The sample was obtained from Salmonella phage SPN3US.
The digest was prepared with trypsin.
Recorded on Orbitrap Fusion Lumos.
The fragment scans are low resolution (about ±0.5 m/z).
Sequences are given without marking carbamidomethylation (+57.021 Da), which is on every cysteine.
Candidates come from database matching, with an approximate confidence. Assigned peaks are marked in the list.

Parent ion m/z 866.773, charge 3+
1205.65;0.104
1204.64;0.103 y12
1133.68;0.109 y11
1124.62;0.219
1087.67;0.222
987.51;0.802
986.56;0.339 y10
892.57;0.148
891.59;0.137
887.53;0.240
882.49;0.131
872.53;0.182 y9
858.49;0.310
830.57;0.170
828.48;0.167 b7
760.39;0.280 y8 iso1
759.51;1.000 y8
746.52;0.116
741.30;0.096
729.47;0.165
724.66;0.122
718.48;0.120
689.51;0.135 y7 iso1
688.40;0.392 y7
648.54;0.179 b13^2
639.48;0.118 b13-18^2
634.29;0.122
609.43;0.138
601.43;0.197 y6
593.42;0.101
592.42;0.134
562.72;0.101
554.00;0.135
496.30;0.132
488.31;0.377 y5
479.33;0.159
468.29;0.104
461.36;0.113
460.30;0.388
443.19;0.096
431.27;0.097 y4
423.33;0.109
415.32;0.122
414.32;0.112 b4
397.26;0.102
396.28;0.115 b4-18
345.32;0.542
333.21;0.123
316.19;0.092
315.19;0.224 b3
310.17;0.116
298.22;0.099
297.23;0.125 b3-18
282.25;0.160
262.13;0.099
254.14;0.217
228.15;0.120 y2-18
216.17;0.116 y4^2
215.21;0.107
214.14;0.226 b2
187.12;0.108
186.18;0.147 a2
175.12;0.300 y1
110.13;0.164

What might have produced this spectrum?
VNTVEERPGGAANVAM[Oxidation]NIASLGANAR (prob. 99%)

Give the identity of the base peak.
The peak at m/z 759.51 is y8: the last 8 residues (ASLGANAR), charge 1+.